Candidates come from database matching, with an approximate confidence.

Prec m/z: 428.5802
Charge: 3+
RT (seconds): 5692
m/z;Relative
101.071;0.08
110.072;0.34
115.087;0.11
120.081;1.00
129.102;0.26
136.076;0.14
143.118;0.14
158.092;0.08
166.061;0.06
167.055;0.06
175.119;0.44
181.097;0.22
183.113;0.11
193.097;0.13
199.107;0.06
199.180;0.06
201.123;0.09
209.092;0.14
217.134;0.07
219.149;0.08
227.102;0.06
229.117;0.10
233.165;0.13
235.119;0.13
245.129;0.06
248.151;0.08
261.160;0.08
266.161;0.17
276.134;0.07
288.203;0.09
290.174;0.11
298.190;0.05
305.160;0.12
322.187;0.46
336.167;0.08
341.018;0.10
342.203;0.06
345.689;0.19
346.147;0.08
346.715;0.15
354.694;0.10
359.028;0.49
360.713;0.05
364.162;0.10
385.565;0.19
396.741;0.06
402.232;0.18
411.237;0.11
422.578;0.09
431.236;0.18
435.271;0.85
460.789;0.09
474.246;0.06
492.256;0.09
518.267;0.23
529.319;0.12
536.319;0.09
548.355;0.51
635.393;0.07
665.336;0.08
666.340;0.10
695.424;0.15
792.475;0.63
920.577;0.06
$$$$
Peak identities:
ion	m/z
y1+	175.119
y2+	322.187
y3+	435.271
y4+	548.355
y5+	695.424
y6+	792.475
y6++	396.741
y7+	920.577
y7++	460.789
y8++	529.319
y9+++	385.565
b2+	227.102
b3+	364.162
b4+	492.256
y1-NH3+	158.092
y2-NH3+	305.160
b2-H2O+	209.092
b3-H2O+	346.147
b4-H2O+	474.246
a2+	199.107
a3+	336.167
p-H2O+++	422.578
internal-PF-CO	217.134
internal-FL-CO	233.165
internal-PH	235.119
internal-PF	245.129
internal-FL	261.160
internal-HK	266.161
imm. H	110.072
imm. F	120.081
Possible peptides: {"(fo)-TPHKPFLLFR": 0.85}
Modifications: formylation on the N-terminus
Calculated mass: 1282.7186 Da
Intensity explained: 61%
Bond coverage: 9 of 9
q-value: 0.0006
Protein match: Long-chain fatty acid transport protein 2 (Slc27a2, O35488)
Location: 66-75
Observed mass: 1282.719 Da
Residues the ladder does not order: none

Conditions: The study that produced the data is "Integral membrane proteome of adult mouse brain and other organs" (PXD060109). Source organism: Mus musculus. Enzyme used for proteolysis: trypsin.